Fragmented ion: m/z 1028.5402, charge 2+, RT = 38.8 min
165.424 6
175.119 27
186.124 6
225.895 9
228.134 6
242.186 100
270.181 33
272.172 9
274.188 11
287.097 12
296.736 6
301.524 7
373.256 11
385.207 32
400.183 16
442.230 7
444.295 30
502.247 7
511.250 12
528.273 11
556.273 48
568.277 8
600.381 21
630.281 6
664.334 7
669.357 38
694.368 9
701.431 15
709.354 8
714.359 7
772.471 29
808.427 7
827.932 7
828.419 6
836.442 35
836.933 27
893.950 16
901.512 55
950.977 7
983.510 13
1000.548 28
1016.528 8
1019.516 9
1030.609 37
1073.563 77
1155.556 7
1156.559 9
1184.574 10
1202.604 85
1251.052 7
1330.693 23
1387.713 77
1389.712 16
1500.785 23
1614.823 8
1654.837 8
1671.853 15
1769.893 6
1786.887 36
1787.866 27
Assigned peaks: y1+ at 175.119 | y2+ at 274.188 | y3+ at 373.256 | y4+ at 444.295 | y6+ at 600.381 | y7+ at 701.431 | y8+ at 772.471 | y9+ at 901.512 | y10+ at 1016.528 | y11+ at 1073.563 | y12+ at 1202.604 | y13+ at 1330.693 | y14+ at 1387.713 | y14++ at 694.368 | y15+ at 1500.785 | y16+ at 1614.823 | y17+ at 1671.853 | y17++ at 836.442 | y18+ at 1786.887 | y18++ at 893.950 | b2+ at 270.181 | b3+ at 385.207 | b4+ at 442.230 | b5+ at 556.273 | b6+ at 669.357 | b9+ at 983.510 | b11+ at 1155.556 | y11-H2O++ at 528.273 | y12-H2O+ at 1184.574 | y17-NH3+ at 1654.837 | y17-NH3++ at 827.932 | y18-NH3+ at 1769.893 | b7-NH3+ at 709.354 | a2+ at 242.186 | precursor-H2O++ at 1019.516 | internal-GK at 186.124 | internal-NL at 228.134 | internal-DGN at 287.097 | internal-LDGN at 400.183 | b11+ iso1 at 1156.559
Putative peptide: [+57.0215]-VLDGNLGKEGDEATGVAVVR [more likely than not, 70%]

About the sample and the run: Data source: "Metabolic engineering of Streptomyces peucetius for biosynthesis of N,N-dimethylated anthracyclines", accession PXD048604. The sample under study is from Streptomyces peucetius subsp. caesius. Digestion of the proteins employed trypsin. Mass spectrometer: Q Exactive HF. Fragmentation method: HCD.